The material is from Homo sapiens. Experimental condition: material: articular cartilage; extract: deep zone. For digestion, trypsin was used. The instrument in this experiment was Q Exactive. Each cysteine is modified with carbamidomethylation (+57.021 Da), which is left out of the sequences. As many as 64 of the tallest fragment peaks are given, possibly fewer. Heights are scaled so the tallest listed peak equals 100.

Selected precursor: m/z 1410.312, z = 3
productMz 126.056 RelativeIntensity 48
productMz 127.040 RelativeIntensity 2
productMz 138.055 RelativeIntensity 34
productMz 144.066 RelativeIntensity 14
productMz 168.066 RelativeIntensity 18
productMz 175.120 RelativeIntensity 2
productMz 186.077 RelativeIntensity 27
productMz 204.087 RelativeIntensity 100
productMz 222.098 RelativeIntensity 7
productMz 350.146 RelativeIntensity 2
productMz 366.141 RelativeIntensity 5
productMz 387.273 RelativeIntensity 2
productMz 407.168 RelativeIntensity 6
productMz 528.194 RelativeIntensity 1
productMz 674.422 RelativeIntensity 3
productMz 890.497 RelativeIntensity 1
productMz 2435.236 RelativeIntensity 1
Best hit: no peptide assigned
Precursor neutral mass: 4227.914 Da